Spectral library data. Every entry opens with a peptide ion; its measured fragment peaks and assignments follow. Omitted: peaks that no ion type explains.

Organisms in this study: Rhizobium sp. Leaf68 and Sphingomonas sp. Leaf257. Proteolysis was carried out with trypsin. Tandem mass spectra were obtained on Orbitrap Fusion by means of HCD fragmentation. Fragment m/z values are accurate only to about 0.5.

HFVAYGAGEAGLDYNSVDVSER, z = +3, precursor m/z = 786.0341
136.10: 53% = imm Y
175.09: 40% = y(1)
257.11: 33% = a(2)
285.19: 33% = b(2)
366.22: 19% = b(3)-18
373.87: 26% = b(7)^2+
391.23: 83% = y(3)
455.25: 29% = b(4)
466.84: 39% = b(9)^2+
490.24: 35% = y(4)
502.24: 36% = b(10)^2+
530.65: 22% = b(11)^2+
578.45: 23% = b(12)-18^2+
605.33: 100% = y(5)
606.30: 19% = y(5) isotope
618.46: 25% = b(5)
636.05: 20% = b(13)-18^2+
675.40: 23% = b(6)
704.38: 51% = y(6)
746.49: 86% = b(7)
747.35: 25% = b(7) isotope
780.18: 99% = precursor-18^3+
791.39: 72% = y(7)
803.51: 50% = b(8)
888.36: 20% = y(8)-17
905.49: 88% = y(8)
906.59: 29% = y(8) isotope
932.45: 33% = b(9)
933.57: 23% = b(9) isotope
1060.45: 38% = b(11)
Confidence: confident

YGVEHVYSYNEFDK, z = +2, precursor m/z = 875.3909
120.11: 18% = imm F
129.06: 25% = y(1)-18
147.13: 30% = y(1)
221.12: 30% = b(2)
244.19: 13% = y(2)-18
262.10: 48% = y(2)
320.17: 16% = b(3)
409.22: 36% = y(3)
410.12: 14% = y(3) isotope
449.26: 23% = b(4)
586.27: 70% = b(5)
587.28: 32% = b(5) isotope
651.47: 72% = y(10)^2+
652.29: 21% = y(5)
685.39: 91% = b(6)
686.41: 44% = b(6) isotope
715.81: 15% = y(11)^2+
902.40: 51% = y(7)
903.42: 18% = y(7) isotope
1065.49: 100% = y(8)
1066.45: 60% = y(8) isotope
Confidence: confident